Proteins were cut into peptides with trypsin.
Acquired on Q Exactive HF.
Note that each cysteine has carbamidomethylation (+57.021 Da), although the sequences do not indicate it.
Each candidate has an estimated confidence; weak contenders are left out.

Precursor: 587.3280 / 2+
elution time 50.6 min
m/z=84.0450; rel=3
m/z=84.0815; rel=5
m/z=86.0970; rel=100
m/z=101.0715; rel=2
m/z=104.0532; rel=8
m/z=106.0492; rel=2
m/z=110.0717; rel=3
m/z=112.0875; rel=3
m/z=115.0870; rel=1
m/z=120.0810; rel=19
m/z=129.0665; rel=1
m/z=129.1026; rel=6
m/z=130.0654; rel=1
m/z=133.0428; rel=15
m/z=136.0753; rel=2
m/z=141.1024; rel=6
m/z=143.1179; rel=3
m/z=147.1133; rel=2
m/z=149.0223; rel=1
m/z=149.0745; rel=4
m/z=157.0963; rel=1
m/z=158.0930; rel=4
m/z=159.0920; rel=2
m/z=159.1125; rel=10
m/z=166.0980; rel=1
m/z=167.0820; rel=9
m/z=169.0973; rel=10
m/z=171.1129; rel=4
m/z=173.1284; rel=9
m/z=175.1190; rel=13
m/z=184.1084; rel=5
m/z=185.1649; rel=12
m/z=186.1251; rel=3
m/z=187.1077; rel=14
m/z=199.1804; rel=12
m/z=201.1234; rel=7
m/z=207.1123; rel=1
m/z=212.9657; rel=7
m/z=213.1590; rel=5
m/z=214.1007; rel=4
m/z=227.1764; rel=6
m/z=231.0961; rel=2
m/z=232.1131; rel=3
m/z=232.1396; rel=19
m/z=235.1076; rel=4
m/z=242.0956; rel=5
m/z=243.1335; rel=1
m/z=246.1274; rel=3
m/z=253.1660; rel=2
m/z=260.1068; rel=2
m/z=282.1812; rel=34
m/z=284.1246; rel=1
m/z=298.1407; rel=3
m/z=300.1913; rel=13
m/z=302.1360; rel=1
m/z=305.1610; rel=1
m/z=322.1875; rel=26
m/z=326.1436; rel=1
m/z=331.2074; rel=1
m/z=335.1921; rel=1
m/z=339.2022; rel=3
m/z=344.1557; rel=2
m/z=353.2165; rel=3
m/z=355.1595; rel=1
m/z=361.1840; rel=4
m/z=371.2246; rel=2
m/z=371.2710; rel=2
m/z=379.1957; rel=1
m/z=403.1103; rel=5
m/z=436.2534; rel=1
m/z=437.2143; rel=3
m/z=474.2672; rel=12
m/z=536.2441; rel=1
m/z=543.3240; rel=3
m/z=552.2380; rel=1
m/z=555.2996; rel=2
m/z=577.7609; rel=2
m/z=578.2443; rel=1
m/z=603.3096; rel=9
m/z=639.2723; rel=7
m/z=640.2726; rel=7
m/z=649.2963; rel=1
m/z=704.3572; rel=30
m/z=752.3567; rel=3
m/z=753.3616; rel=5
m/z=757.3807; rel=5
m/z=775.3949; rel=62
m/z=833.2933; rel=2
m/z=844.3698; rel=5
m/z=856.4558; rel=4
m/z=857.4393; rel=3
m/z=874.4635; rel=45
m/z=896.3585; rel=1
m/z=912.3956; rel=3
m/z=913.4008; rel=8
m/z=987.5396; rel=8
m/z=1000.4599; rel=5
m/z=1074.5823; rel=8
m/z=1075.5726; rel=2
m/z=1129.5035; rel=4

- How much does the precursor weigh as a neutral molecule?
  The expression (m/z − 1.00728) × 2 evaluates to 1172.641 Da.

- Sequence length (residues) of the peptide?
  Length: 11 residues.

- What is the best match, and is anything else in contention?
  VSIVATEIEGR [secure, 99%]

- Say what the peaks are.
  E-H2O immonium at 84.0450; L/I immonium at 86.0970; R-NH3 immonium at 112.0875; internal VA-CO at 143.1179; y1-NH3 at 158.0930; a2 at 159.1125; b2-H2O at 169.0973; internal VA at 171.1129; internal SI-CO at 173.1284; y1 at 175.1190; internal IV-CO at 185.1649; b2 at 187.1077; internal SI at 201.1234; internal IV at 213.1590; internal TE at 231.0961; y2 at 232.1396; internal EI at 243.1335; b3-H2O at 282.1812; internal ATE-H2O at 284.1246; b3 at 300.1913; internal ATE at 302.1360; y3-NH3 at 344.1557; y3 at 361.1840; y7-H2O++ at 379.1957; y4 at 474.2672; y5 at 603.3096; y6 at 704.3572; y7-H2O at 757.3807; y7 at 775.3949; y8-H2O at 856.4558; y8-NH3 at 857.4393; y8 at 874.4635; y9 at 987.5396; y10 at 1074.5823

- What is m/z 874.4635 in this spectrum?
  The identity of the m/z 874.4635 peak is y8: the last 8 residues (VATEIEGR), charge 1+.

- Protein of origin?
  Sushi, von Willebrand factor type A, EGF and pentraxin domain-containing protein 1 (DPMN_153624, A0A9D4J685), residues 818 to 828.

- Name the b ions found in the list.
  b2 and b3.

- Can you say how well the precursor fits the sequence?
  Theoretical m/z 587.3273; mass error +1.1 ppm.